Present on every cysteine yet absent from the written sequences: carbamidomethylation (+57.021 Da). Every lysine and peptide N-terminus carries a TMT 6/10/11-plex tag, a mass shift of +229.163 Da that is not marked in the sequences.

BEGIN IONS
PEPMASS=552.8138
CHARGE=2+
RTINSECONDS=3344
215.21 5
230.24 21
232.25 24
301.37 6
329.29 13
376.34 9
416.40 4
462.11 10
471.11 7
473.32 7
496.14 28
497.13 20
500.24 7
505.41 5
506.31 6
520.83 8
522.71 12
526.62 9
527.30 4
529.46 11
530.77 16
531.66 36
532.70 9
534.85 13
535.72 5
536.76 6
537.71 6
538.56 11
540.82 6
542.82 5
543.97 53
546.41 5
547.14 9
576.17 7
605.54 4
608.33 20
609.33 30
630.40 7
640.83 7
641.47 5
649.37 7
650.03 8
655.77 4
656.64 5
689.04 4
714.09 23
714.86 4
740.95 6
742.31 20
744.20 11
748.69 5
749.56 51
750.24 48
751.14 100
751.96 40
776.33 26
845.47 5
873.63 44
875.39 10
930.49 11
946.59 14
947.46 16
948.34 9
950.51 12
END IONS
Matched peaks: y2 +GR (232.25) | y7 (776.33) | b1 +V (329.29) | b2 +S (416.40) | b3 +L (529.46) | b4 +T (630.40) | b6 +NE (873.63) | b7 +G (930.49) | y2-NH3 (215.21) | a1 (301.37) | prec-H2O^2 (543.97)
Likeliest peptide: VSLTNEGR 0.99
Modifications: only the fixed ones | Share of listed intensity explained: 21% | Bond coverage: 6 of 7 | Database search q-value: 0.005 | Protein: Endoplasmic reticulum-Golgi intermediate compartment protein 3 (PAPYR_286, A0ABQ8UZP4) | Taxon: Paratrimastix pyriformis | Measured neutral mass: 1103.613 Da

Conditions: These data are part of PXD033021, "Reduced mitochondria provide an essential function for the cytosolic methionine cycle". Biological source: Paratrimastix pyriformis. The sample: material: cells; tmt channels: differential centrifugation subcellular fractions (LOPIT). Digestion: trypsin. Spectra from Orbitrap Fusion, fragmentation method CID. MS2 resolution: low (0.5 m/z tolerance).